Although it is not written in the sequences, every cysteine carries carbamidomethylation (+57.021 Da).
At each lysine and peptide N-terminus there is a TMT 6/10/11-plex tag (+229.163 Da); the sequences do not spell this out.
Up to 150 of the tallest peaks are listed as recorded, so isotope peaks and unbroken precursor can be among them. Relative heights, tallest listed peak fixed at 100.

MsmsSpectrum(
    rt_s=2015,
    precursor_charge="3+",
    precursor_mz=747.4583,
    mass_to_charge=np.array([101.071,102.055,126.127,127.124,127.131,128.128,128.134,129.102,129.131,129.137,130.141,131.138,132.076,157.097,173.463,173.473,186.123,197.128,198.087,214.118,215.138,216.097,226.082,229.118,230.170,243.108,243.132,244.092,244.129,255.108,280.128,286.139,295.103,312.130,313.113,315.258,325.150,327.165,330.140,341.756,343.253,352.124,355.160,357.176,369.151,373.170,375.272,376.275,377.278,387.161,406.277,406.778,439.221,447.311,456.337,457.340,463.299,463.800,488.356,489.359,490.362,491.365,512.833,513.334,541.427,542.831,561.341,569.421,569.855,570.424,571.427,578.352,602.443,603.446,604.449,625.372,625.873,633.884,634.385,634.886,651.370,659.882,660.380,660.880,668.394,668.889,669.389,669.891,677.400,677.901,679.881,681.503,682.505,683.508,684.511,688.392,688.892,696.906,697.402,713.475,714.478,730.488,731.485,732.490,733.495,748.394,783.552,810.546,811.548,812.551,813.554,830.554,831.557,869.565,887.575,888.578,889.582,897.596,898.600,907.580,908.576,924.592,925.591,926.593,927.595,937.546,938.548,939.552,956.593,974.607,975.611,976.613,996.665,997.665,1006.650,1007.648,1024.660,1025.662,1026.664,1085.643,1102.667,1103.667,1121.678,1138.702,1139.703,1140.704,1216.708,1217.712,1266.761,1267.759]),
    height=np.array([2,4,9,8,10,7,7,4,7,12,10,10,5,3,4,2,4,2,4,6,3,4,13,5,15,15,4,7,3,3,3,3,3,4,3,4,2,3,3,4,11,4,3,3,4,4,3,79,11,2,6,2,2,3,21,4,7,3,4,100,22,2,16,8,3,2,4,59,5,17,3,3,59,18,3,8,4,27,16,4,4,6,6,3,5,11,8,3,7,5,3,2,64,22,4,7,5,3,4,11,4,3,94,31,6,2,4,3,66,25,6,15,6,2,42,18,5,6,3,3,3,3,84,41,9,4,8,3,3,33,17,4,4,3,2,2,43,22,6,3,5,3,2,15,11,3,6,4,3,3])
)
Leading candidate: ILLLENVNQSGVEILK
Posterior probability: 99%
Formula: C96[13C]8H180N22[15N]2O29
Bond coverage: 15 of 15
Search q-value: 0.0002
From protein: 2-oxoglutarate reductase (CTHT_0028080, G0S7G7)
Observed mass: 2239.353 Da
Fragment assignments:
376.275 y1
489.359 y2
602.443 y3
731.485 y4
830.554 y5
887.575 y6
974.607 y7
1102.667 y8
1216.708 y9
343.253 b1
456.337 b2
569.421 b3
682.505 b4
811.548 b5
925.591 b6
1024.660 b7
1138.702 b8
1266.761 b9
713.475 y4-H2O
869.565 y6-H2O
956.593 y7-H2O
1085.643 y8-NH3
542.831 y8-H2O^2+
907.580 b6-H2O
1006.650 b7-H2O
1121.678 b8-NH3
315.258 a1
541.427 a3
783.552 a5
897.596 a6
996.665 a7
129.102 int. GV-CO
157.097 int. GV
186.123 int. NV-CO
198.087 int. QS-H2O
214.118 int. NV
215.138 int. LE-CO
216.097 int. QS
226.082 int. EN-H2O
229.118 int. VE
243.108 int. NQ
243.132 int. LE
244.092 int. EN
244.129 int. SGV
286.139 int. GVE
312.130 int. NQS-H2O
330.140 int. NQS
357.176 int. LEN
373.170 int. SGVE
387.161 int. NQSG
101.071 imm Q
102.055 imm E
230.170 intact tag
126.127 reporter ion
127.124 reporter ion
127.131 reporter ion
128.128 reporter ion
128.134 reporter ion
129.131 reporter ion
129.137 reporter ion
130.141 reporter ion
131.138 reporter ion
377.278 y1 isotope
457.340 b2 isotope
490.362 y2 isotope
491.365 y2 2nd isotope
570.424 b3 isotope
571.427 b3 2nd isotope
603.446 y3 isotope
604.449 y3 2nd isotope
683.508 b4 isotope
684.511 b4 2nd isotope
714.478 y4-H2O isotope
732.490 y4 isotope
733.495 y4 2nd isotope
812.551 b5 isotope
813.554 b5 2nd isotope
831.557 y5 isotope
888.578 y6 isotope
889.582 y6 2nd isotope
898.600 a6 isotope
908.576 b6-H2O isotope
926.593 b6 isotope
927.595 b6 2nd isotope
975.611 y7 isotope
976.613 y7 2nd isotope
997.665 a7 isotope
1007.648 b7-H2O isotope
1025.662 b7 isotope
1026.664 b7 2nd isotope
1103.667 y8 isotope
1139.703 b8 isotope
1140.704 b8 2nd isotope
1217.712 y9 isotope
1267.759 b9 isotope

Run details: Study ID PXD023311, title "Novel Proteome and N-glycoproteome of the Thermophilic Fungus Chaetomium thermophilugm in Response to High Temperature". The sample is from Thermochaetoides thermophila. Recorded for this sample: strain: CGMCC 3.17990; material: mycelium; medium: CCM medium; time: 3 days growth; temperature: 30, 50 and 55 °C mixed in one TMT set; fraction: 14. The digest was prepared with trypsin. MS2 spectra: HCD, acquired on Q Exactive Plus.